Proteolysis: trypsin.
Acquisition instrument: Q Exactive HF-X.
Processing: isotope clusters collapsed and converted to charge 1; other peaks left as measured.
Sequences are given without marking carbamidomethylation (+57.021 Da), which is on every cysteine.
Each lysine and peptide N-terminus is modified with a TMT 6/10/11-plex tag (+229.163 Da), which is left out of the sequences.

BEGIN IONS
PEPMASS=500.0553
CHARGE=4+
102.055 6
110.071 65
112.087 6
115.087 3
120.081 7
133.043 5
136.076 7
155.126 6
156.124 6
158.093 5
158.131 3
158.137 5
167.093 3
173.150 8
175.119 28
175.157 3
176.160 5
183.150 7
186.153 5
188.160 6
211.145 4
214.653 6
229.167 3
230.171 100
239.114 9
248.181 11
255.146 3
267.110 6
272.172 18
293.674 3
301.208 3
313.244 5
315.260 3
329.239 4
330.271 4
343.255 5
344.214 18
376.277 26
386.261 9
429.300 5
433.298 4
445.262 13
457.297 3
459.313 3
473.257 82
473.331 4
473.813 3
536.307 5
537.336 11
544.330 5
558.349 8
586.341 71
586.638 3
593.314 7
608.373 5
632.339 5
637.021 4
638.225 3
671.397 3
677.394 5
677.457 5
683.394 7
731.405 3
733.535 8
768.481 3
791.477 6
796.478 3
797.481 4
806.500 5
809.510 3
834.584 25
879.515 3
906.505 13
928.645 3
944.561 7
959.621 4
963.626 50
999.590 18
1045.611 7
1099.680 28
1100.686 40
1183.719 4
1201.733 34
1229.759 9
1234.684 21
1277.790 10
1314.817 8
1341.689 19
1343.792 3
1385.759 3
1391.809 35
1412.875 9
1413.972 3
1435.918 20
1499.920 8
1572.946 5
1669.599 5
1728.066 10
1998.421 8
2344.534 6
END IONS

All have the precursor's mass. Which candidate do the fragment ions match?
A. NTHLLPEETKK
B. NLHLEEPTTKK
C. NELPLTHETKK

Option C. Looking at matched b and y ions, we get 6 for A, 5 for B and 12 for C.

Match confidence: very strong
Annotated peaks: 102.055: imm E | 110.071: imm H | 183.150: int LP-CO | 211.145: int LP | 230.171: whole tag | 239.114: int TH | 267.110: int HE | 344.214: b1 | 376.277: y1 | 445.262: a2 | 459.313: int TK | 473.257: b2 | 558.349: a3 | 586.341: b3 | 683.394: b4 | 733.535: y2 | 768.481: a5 | 796.478: b5 | 834.584: y3 | 879.515: b6-H2O | 963.626: y4 | 1100.686: y5 | 1183.719: y6-H2O | 1201.733: y6 | 1314.817: y7